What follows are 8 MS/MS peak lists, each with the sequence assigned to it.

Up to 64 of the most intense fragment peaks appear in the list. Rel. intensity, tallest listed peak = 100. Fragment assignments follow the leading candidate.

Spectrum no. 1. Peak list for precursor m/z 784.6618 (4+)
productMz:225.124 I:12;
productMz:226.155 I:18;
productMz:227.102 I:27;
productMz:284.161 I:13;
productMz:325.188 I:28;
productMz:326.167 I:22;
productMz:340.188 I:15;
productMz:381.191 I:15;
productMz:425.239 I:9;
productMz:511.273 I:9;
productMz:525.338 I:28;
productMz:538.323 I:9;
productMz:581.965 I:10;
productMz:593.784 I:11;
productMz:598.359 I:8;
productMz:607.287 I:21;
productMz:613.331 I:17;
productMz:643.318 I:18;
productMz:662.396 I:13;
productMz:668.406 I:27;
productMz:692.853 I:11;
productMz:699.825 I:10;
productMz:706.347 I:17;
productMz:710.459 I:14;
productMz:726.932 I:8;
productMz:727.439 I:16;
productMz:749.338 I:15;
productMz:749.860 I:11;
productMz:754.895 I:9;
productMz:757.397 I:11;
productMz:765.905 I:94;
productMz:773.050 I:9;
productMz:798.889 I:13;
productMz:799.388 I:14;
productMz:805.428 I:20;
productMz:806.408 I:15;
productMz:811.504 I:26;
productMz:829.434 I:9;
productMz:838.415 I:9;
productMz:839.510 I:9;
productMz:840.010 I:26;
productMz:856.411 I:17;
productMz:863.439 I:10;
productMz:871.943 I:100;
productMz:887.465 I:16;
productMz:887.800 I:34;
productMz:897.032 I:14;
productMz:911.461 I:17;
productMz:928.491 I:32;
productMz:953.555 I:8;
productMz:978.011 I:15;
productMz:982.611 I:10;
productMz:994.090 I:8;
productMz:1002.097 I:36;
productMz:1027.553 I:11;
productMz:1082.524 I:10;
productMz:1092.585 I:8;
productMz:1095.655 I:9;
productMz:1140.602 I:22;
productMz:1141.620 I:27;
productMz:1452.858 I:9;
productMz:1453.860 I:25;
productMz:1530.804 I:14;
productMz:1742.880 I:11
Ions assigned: y13 = 1530.80 | y13^2+ = 765.91 | y15 = 1742.88 | y15^2+ = 871.94 | y16^2+ = 928.49 | y17^2+ = 978.01 | y18^2+ = 1027.55 | y20^2+ = 1140.60 | y23^3+ = 887.47 | b8 = 856.41 | y13-17^2+ = 757.40 | y15-17^2+ = 863.44 | b3-18 = 284.16 | b8-18 = 838.42 | internal PPW = 381.19 | internal PEVV = 425.24 | internal PEVVL = 538.32 | internal PPWPE = 607.29 | y23^3+ isotope = 887.80
Putative IDs:
1. TSLSSPPWPEVVLPDPVEETRHHAEVVK [high]

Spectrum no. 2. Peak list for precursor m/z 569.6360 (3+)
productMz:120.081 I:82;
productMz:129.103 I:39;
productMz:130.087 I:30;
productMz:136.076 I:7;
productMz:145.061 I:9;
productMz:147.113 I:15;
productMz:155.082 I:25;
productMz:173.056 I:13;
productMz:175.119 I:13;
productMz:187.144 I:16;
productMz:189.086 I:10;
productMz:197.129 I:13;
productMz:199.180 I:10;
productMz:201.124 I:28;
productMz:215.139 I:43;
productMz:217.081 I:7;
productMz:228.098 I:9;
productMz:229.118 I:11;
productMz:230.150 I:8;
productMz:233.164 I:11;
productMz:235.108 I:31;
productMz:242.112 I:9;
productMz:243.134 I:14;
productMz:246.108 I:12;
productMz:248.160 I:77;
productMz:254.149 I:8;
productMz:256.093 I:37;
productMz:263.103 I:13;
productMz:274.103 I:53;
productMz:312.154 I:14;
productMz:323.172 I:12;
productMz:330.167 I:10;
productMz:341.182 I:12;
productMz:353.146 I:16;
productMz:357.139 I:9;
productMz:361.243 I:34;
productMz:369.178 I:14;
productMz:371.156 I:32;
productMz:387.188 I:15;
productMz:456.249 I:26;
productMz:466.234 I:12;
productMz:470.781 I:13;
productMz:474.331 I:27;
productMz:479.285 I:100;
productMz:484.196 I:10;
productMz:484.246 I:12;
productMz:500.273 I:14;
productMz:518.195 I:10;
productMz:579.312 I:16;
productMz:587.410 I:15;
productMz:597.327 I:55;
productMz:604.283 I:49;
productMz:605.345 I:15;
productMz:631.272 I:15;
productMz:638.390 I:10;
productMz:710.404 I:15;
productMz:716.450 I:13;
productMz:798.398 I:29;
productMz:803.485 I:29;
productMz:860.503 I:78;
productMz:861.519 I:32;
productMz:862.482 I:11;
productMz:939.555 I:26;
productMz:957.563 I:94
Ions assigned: y1 = 147.11 | y2 = 248.16 | y3 = 361.24 | y4 = 474.33 | y5 = 587.41 | y6 = 716.45 | y7 = 803.49 | y8 = 860.50 | y9 = 957.56 | y9^2+ = 479.29 | b2 = 173.06 | b3 = 274.10 | b4 = 387.19 | y1-18 = 129.10 | y1-17 = 130.09 | y2-18 = 230.15 | y9-18 = 939.56 | b3-18 = 256.09 | b4-18 = 369.18 | b5-18 = 484.20 | b6-18 = 631.27 | a2 = 145.06 | a3 = 246.11 | internal PG = 155.08 | internal TI-28 = 187.14 | internal SE-28 = 189.09 | internal TI-18 = 197.13 | internal ID-28 = 201.12 | internal TI = 215.14 | internal SE = 217.08 | internal ID = 229.12 | internal DF-28 = 235.11 | internal PGS = 242.11 | internal EL = 243.13 | internal DF = 263.10 | internal TID-18 = 312.15 | internal TID = 330.17 | internal PGSE = 371.16 | internal PGSELL = 597.33 | F immonium = 120.08
Putative IDs:
1. DGTIDFTPGSELLITK [very high]

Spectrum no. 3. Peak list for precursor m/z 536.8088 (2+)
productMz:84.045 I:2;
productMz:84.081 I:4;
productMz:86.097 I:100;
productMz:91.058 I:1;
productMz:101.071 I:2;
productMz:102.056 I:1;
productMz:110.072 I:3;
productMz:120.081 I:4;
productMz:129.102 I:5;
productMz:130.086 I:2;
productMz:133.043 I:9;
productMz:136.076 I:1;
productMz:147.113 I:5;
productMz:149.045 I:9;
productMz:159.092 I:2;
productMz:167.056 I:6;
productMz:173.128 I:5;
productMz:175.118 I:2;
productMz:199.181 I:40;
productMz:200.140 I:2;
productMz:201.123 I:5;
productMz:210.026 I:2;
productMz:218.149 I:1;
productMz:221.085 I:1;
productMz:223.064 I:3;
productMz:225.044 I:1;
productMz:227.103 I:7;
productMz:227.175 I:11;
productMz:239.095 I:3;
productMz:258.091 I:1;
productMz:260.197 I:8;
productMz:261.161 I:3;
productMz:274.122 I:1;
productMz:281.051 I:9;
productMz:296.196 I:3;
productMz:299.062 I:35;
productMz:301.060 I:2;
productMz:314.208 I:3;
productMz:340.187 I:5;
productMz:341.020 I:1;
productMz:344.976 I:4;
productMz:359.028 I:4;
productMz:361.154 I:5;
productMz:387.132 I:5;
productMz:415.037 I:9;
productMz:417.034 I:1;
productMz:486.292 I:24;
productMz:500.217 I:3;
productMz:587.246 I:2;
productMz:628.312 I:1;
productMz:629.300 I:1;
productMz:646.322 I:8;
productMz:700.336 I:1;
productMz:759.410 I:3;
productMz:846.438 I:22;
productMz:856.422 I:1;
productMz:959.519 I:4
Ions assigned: y1 = 147.11 | y2 = 260.20 | y4 = 486.29 | y5 = 646.32 | y6 = 759.41 | y7 = 846.44 | y8 = 959.52 | b2 = 227.18 | b3 = 314.21 | y1-18 = 129.10 | y1-17 = 130.09 | y5-18 = 628.31 | y5-17 = 629.30 | b3-18 = 296.20 | a2 = 199.18 | internal LS-28 = 173.13 | internal LS = 201.12 | internal PE = 227.10 | internal C(cam)P = 258.09 | internal LC(cam) = 274.12 | internal PEI = 340.19 | internal SLC(cam) = 361.15 | internal C(cam)PE = 387.13 | internal LC(cam)PE = 500.22 | E-18 immonium = 84.05 | K-17 immonium = 84.08 | L/I immonium = 86.10 | E immonium = 102.06 | C(cam) immonium = 133.04
Putative IDs:
1. ILSLC(cam)PEIK [very high]

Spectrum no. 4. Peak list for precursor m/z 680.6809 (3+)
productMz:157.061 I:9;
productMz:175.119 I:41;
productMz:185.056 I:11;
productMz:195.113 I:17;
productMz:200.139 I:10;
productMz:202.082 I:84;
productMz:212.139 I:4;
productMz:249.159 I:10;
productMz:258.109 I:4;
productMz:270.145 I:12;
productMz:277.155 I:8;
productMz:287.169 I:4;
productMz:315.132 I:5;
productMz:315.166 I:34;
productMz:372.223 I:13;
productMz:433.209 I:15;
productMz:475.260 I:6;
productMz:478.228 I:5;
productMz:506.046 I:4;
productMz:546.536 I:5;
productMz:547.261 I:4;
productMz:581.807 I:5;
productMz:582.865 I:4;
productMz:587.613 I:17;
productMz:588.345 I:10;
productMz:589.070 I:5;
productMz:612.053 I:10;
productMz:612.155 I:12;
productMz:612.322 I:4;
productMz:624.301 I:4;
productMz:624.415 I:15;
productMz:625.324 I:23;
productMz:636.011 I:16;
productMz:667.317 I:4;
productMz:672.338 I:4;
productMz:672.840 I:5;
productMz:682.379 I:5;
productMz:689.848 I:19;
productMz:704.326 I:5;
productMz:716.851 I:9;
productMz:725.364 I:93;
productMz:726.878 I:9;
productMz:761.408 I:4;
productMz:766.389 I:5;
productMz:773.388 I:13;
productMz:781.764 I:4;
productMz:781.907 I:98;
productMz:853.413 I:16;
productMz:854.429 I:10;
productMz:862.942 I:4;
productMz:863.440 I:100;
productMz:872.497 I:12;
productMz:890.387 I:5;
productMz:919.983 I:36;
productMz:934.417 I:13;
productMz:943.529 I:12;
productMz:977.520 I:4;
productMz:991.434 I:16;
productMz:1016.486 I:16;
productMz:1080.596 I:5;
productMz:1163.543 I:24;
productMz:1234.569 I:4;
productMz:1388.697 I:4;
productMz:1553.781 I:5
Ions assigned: y1 = 175.12 | y6 = 761.41 | y10^2+ = 581.81 | y11^2+ = 625.32 | y12^2+ = 689.85 | y13^2+ = 725.36 | y14^2+ = 781.91 | y15^2+ = 863.44 | y16^2+ = 919.98 | b2 = 202.08 | b3 = 315.17 | b4 = 478.23 | y3-17^2+ = 200.14 | y13-17^2+ = 716.85 | y15-18^2+ = 854.43 | b2-17 = 185.06 | b7-18 = 773.39 | a3 = 287.17 | internal LY-28 = 249.16 | internal LY = 277.16
Putative IDs:
1. SNLYIAESTSGRGQC(cam)LKR [very high]

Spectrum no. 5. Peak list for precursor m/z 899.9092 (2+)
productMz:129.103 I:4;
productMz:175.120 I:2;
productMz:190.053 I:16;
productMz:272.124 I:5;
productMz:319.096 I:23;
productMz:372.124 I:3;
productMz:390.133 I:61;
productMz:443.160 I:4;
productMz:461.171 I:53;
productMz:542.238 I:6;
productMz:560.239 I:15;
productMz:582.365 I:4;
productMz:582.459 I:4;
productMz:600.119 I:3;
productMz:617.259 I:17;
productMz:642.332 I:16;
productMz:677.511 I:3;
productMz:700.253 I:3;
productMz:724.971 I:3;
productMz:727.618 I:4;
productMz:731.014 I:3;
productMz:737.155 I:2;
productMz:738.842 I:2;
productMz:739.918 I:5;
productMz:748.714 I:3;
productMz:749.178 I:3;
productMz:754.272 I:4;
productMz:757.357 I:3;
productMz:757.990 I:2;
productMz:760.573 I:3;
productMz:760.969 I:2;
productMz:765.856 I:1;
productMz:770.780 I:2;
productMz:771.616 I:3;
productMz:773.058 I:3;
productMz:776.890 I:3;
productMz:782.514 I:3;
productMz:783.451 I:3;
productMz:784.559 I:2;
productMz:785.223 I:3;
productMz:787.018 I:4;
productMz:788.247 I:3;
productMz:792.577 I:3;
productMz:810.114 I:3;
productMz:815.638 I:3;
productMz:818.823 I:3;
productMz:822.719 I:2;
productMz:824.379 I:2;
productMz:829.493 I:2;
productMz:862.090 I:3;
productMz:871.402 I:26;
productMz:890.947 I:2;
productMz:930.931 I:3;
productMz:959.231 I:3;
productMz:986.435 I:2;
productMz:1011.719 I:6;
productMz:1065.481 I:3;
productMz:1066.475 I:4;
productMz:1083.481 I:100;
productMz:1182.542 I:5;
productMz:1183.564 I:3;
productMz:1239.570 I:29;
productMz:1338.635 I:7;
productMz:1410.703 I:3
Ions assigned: y1 = 175.12 | y7 = 642.33 | y8 = 757.36 | y10 = 871.40 | y11 = 986.44 | y12 = 1083.48 | y12^2+ = 542.24 | y13 = 1182.54 | y14 = 1239.57 | y15 = 1338.64 | b1 = 190.05 | b2 = 319.10 | b3 = 390.13 | b4 = 461.17 | b5 = 560.24 | b6 = 617.26 | b3-18 = 372.12 | b4-18 = 443.16 | internal EAA = 272.12
Putative IDs:
1. (ac)-M(ox)EAAVGVPDGGDQGGAGPR [very high]

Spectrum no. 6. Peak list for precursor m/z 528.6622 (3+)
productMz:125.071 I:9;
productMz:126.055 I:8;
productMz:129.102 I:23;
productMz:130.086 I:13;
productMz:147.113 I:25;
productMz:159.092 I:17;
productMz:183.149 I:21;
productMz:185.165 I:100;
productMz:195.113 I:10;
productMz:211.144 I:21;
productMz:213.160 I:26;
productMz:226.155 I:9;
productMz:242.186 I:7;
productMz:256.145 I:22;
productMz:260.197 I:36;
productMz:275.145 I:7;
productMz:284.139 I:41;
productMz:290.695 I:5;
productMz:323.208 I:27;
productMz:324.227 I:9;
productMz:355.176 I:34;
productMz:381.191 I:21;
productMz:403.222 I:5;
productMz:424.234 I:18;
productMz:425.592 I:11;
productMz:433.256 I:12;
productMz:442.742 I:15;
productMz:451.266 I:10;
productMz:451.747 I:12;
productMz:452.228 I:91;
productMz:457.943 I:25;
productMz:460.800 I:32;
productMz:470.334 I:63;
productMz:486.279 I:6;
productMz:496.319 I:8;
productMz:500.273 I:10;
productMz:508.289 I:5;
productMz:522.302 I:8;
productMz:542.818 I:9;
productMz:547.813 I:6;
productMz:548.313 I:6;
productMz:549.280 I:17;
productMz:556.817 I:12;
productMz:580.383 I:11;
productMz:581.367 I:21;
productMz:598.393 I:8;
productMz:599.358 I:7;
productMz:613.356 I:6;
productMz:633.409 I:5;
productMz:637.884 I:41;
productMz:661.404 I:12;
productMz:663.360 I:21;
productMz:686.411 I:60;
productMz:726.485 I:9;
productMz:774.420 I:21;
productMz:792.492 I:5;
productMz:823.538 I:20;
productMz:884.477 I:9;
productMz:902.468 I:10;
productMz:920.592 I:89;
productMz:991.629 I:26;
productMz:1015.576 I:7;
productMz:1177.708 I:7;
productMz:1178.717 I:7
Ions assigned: y1 = 147.11 | y2 = 260.20 | y4 = 470.33 | y5 = 598.39 | y6 = 726.49 | y7 = 823.54 | y8 = 920.59 | y8^2+ = 460.80 | y9 = 991.63 | y9^2+ = 496.32 | y10 = 1177.71 | y11^2+ = 637.88 | y11^3+ = 425.59 | y12^2+ = 686.41 | y12^3+ = 457.94 | b2 = 213.16 | y1-18 = 129.10 | y1-17 = 130.09 | y2-18 = 242.19 | y5-17 = 581.37 | a2 = 185.17 | prec^2+ = 792.49 | internal PI-28 = 183.15 | internal PP = 195.11 | internal PI = 211.14 | internal PK = 226.16 | internal PW-28 = 256.15 | internal PW = 284.14 | internal PPK = 323.21 | internal PIL = 324.23 | internal PWA = 355.18 | internal PPW = 381.19 | internal PPKQ = 451.27 | internal PPWA = 452.23 | internal PPWAP = 549.28 | internal PPKQPI = 661.40 | W immonium = 159.09 | y10 isotope = 1178.72
Putative IDs:
1. IVPPWAPPKQPILK [very high]

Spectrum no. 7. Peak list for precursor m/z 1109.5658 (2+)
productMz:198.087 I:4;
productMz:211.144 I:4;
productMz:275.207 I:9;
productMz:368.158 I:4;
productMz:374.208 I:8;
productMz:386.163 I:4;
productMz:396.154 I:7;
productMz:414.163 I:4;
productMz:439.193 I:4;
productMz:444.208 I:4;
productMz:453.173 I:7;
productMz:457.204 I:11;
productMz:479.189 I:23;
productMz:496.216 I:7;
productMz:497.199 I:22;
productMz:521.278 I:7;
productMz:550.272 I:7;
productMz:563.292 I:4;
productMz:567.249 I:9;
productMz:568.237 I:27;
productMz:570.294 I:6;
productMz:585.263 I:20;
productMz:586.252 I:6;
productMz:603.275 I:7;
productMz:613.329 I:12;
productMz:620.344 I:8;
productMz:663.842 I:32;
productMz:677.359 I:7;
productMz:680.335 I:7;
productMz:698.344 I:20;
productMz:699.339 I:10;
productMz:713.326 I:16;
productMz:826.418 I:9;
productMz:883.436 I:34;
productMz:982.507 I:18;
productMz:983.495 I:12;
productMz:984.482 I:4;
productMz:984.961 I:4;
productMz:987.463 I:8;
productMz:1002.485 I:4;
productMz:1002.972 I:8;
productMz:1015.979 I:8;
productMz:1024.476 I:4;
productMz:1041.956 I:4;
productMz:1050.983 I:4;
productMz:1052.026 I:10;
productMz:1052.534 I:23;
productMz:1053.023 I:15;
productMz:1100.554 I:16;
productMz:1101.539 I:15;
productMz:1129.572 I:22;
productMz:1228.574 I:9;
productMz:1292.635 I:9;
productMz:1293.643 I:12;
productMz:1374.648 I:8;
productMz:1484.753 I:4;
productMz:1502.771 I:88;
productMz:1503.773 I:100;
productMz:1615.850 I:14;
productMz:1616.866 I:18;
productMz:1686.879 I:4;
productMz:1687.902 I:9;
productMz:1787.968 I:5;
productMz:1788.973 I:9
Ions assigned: y2 = 275.21 | y4 = 550.27 | y5 = 713.33 | y6 = 826.42 | y7 = 883.44 | y8 = 982.51 | y9 = 1129.57 | y10 = 1292.64 | y12 = 1502.77 | y13 = 1615.85 | y14 = 1686.88 | y15 = 1787.97 | b7 = 603.28 | y12-18 = 1484.75 | b2-18 = 198.09 | b5-17 = 414.16 | b7-18 = 585.26 | b7-17 = 586.25 | b8-18 = 698.34 | b8-17 = 699.34 | prec-18^2+ = 1100.55 | internal PLY = 374.21 | internal PLYF = 521.28 | internal PLYFV = 620.34 | y10 isotope = 1293.64 | y12 isotope = 1503.77 | y13 isotope = 1616.87 | y15 isotope = 1788.97
Putative IDs:
1. QSGGTTALPLYFVGLYC(cam)DKK [very high]

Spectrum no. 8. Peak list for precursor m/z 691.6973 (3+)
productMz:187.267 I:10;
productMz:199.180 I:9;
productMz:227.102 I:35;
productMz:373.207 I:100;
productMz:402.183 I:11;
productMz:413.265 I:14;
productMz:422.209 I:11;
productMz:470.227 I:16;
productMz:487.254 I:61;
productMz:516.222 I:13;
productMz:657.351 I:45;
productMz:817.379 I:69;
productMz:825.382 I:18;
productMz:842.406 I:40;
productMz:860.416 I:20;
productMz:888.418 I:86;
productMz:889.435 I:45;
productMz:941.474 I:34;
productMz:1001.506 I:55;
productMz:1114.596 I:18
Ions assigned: y3 = 373.21 | y4 = 487.25 | y6 = 657.35 | y7 = 817.38 | y8 = 888.42 | y9 = 1001.51 | y10 = 1114.60 | b8 = 860.42 | y4-17 = 470.23 | b8-18 = 842.41 | b9-18 = 941.47 | internal PE = 227.10
Putative IDs:
1. QSILDMTAVLLAC(cam)GINPEK [high]

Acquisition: The biological source of the sample is Homo sapiens. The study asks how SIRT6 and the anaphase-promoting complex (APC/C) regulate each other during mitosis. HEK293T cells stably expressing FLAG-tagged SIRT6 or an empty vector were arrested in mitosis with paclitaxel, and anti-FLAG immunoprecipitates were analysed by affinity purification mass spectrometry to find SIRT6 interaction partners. Sample details: strain: HEK293T; material: cells; treatment: paclitaxel (mitotic arrest); time: mitosis; medium: DMEM with 10% fetal bovine serum; extract: anti-FLAG immunoprecipitation, in-gel digest. Proteins were digested with trypsin. How were the spectra acquired? On Q Exactive HF, using HCD.